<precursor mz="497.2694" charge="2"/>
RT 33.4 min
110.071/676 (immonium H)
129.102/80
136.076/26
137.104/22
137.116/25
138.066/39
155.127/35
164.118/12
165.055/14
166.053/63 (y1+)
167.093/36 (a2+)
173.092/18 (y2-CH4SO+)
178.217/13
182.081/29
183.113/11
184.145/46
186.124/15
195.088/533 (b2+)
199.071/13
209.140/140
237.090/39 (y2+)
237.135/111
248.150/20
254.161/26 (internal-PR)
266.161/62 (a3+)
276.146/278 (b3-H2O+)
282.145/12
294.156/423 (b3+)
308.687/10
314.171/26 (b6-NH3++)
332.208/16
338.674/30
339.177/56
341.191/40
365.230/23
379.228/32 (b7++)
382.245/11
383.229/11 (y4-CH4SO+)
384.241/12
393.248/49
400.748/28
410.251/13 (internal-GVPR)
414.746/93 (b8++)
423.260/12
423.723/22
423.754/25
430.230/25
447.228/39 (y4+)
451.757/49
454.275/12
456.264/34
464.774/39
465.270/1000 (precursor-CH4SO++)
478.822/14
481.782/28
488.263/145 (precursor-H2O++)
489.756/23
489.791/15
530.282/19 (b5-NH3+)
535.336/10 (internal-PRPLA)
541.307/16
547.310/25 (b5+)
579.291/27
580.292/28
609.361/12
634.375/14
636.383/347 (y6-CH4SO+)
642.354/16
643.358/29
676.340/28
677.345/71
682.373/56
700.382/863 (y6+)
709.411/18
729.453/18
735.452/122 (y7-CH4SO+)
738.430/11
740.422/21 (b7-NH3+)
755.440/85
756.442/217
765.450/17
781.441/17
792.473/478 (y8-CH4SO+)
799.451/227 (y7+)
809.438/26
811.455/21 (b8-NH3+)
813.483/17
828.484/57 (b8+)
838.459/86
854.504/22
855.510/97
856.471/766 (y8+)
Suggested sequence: HGVPRPLAM[Oxidation] (prob. 99%)
Theoretical neutral mass: 992.5226 Da
Bond coverage: 6 of 8
Observed mass: 992.524 Da

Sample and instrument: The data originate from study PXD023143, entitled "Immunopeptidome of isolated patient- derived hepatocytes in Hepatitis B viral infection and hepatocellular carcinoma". Derived from Homo sapiens. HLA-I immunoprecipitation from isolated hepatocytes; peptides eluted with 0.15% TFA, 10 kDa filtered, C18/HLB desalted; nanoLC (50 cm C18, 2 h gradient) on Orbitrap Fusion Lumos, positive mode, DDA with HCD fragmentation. The sample: extract: HLA-I bound peptides (immunoprecipitation). Digestion: none; peptides measured without protease treatment. Spectra from Orbitrap Fusion Lumos, fragmentation method HCD.